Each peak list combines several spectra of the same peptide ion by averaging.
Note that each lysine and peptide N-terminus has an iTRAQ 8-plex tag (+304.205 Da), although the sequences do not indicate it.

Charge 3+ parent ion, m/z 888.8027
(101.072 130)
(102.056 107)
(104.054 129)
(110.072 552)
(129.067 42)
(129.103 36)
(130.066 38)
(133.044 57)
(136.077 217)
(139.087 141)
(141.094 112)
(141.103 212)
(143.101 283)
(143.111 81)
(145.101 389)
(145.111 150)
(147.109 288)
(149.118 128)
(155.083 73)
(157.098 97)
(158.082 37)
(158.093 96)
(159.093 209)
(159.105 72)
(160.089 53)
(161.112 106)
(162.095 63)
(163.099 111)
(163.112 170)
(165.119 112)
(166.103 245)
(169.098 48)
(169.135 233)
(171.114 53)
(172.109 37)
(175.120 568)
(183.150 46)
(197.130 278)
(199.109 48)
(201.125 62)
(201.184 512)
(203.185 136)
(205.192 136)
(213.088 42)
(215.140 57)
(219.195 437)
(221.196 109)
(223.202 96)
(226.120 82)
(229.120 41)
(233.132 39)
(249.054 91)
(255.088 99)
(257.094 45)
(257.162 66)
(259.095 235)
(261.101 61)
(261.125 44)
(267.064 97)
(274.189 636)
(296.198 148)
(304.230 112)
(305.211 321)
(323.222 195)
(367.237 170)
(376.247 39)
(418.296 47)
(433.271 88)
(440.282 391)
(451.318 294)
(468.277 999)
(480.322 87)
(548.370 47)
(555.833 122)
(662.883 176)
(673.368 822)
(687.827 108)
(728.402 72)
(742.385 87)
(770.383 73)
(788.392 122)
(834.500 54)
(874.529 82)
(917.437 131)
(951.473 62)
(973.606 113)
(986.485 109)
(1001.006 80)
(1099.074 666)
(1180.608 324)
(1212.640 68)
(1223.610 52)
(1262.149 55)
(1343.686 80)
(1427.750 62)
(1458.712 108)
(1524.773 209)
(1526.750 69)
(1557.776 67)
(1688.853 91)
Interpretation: YPVVALITEWRDEN[Deamidated]GNVEVR (0.99)
Modified residues: deamidation on N14
Formula: C112[13C]7H186N31[15N]O37
Calculated mass: 2663.3862 Da
Explained intensity: 38%
Cleavages seen: 10 of 19
From protein: CTP synthase (pyrG, P0A7E5)
Position in protein: 410-429
Stretches of unproven order: P2-V3, L6-E9, W10-D12, G15-E18
Peak assignments: b1 (468.28); y6 (673.37); y19^2+ (1099.07); y2 (274.19); y1 (175.12); a1 (440.28); intact tag (305.21); imm(Y) (136.08); imm(W) (159.09); internal PVVA (367.24); internal PVV (296.20); y8 (917.44); y7 (788.39); y11^2+ (687.83); imm(E) (102.06); y1-NH3 (158.09); internal PVVAL (480.32); y17^2+ (1001.01); y7-H2O (770.38); y2-NH3 (257.16); y16^2+ (951.47); b5 (834.50)

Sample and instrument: Sample: Escherichia coli. The experiment used HCD for fragmentation.